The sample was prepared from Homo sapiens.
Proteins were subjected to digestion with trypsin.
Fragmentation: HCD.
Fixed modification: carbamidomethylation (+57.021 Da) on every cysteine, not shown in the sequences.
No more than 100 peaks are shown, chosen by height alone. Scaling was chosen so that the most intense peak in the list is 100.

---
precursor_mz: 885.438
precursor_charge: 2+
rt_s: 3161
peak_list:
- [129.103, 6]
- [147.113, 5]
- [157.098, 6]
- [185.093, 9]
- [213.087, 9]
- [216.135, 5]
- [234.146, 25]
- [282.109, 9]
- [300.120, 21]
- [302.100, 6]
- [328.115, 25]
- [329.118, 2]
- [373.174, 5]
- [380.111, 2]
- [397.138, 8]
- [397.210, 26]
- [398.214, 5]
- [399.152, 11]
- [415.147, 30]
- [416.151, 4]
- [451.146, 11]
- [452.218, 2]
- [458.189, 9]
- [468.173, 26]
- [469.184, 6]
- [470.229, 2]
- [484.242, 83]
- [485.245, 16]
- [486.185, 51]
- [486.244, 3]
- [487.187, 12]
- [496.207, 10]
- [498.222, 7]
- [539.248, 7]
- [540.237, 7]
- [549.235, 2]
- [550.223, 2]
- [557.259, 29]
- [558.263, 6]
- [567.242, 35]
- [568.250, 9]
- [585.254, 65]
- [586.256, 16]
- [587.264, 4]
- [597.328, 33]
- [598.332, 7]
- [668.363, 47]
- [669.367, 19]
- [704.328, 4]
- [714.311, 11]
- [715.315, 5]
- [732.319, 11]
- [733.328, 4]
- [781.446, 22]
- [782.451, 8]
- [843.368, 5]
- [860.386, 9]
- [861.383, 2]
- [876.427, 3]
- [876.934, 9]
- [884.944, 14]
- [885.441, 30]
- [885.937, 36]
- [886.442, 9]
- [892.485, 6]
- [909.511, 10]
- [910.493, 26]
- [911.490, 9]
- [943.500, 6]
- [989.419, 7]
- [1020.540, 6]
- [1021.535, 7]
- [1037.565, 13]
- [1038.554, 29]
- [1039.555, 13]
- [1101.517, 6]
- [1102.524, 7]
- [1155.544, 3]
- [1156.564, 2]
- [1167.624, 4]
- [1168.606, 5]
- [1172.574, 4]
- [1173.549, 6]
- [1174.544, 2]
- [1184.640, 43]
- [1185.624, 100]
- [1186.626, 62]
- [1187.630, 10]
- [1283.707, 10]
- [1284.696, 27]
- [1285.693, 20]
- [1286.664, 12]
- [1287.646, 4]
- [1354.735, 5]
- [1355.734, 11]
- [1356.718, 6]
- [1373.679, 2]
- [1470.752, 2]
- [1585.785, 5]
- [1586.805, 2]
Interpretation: SPDDAVFQQ(deam)IALSYSK (confidence 98%)
Explained intensity: 86%
Cleavages seen: 14 of 15
Taxon: Homo sapiens
Measured neutral mass: 1768.861 Da
Residues the ladder does not order: S1-P2
Marked peaks: y1 +K (147.113); y2 +S (234.146); y3 +Y (397.210); y4 +S (484.242); y5 +L (597.328); y6 +A (668.363); y7 +I (781.446); y8 +Q(deam) (910.493); y9 +Q (1038.554); y10 +F (1185.624); y11 +V (1284.696); y12 +A (1355.734); y13 +D (1470.752); y14 +D (1585.785); b2 +SP (185.093); b3 +D (300.120); b4 +D (415.147); b5 +A (486.185); b6 +V (585.254); b7 +F (732.319); b8 +Q (860.386); b9 +Q(deam) (989.419); b10 +I (1102.524); b11 +A (1173.549); b13 +LS (1373.679); y1-H2O (129.103); y2-H2O (216.135); y8-H2O (892.485); y9-H2O (1020.540); y9-NH3 (1021.535); y10-H2O (1167.624); y10-NH3 (1168.606); b3-H2O (282.109); b4-H2O (397.138); b5-H2O (468.173); b6-H2O (567.242); b7-H2O (714.311); b11-H2O (1155.544); a2 (157.098); a5 (458.189); a6 (557.259); a7 (704.328); prec-H2O++ (876.427); prec-NH3++ (876.934); prec++ (885.441); int. PD (213.087); int. DDA (302.100); int. PDD (328.115); int. PDDA (399.152); int. PDDAV (498.222); int. PDD M+1 (329.118); y3 M+1 (398.214); b4 M+1 (416.151); y4 M+1 (485.245); y4 M+2 (486.244); b5 M+1 (487.187); a6 M+1 (558.263); b6-H2O M+1 (568.250); b6 M+1 (586.256); b6 M+2 (587.264); y5 M+1 (598.332); y6 M+1 (669.367); b7-H2O M+1 (715.315); b7 M+1 (733.328); y7 M+1 (782.451); b8 M+1 (861.383); prec++ M+1 (885.937); prec++ M+2 (886.442); y8 M+1 (911.490); y9 M+1 (1039.555); b11 M+1 (1174.544); y10 M+1 (1186.626); y10 M+2 (1187.630); y11 M+1 (1285.693)